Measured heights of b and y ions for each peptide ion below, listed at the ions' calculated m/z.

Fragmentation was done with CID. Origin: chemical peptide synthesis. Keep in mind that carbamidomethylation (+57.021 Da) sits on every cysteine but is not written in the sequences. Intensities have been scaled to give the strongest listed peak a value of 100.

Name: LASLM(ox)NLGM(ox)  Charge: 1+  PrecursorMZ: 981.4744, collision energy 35
MZ: 336.159 | abundance: 2 | label: y3
MZ: 385.245 | abundance: 1 | label: b4
MZ: 450.202 | abundance: 13 | label: y4
MZ: 532.280 | abundance: 10 | label: b5
MZ: 597.237 | abundance: 32 | label: y5
MZ: 646.323 | abundance: 28 | label: b6
MZ: 710.321 | abundance: 23 | label: y6
MZ: 759.407 | abundance: 95 | label: b7
MZ: 797.353 | abundance: 100 | label: y7
MZ: 816.428 | abundance: 85 | label: b8
MZ: 868.390 | abundance: 10 | label: y8

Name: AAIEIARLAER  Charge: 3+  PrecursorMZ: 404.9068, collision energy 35
MZ: 143.081 | abundance: 9 | label: b2
MZ: 256.166 | abundance: 5 | label: b3
MZ: 304.162 | abundance: 2 | label: y2
MZ: 322.696 | abundance: 3 | label: y5 2+
MZ: 358.214 | abundance: 82 | label: y6 2+
MZ: 363.219 | abundance: 7 | label: b7 2+
MZ: 375.199 | abundance: 3 | label: y3
MZ: 385.208 | abundance: 4 | label: b4
MZ: 414.756 | abundance: 13 | label: y7 2+
MZ: 419.761 | abundance: 2 | label: b8 2+
MZ: 455.279 | abundance: 2 | label: b9 2+
MZ: 479.277 | abundance: 47 | label: y8 2+
MZ: 488.283 | abundance: 3 | label: y4
MZ: 498.292 | abundance: 2 | label: b5
MZ: 535.819 | abundance: 100 | label: y9 2+
MZ: 571.338 | abundance: 15 | label: y10 2+

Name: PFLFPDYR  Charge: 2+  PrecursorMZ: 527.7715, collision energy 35
MZ: 245.128 | abundance: 54 | label: b2
MZ: 338.182 | abundance: 85 | label: y2
MZ: 358.213 | abundance: 45 | label: b3
MZ: 453.209 | abundance: 2 | label: y3
MZ: 479.245 | abundance: 2 | label: y7 2+
MZ: 505.281 | abundance: 49 | label: b4
MZ: 550.262 | abundance: 79 | label: y4
MZ: 602.334 | abundance: 1 | label: b5
MZ: 697.330 | abundance: 72 | label: y5
MZ: 717.361 | abundance: 53 | label: b6
MZ: 810.414 | abundance: 100 | label: y6
MZ: 957.483 | abundance: 9 | label: y7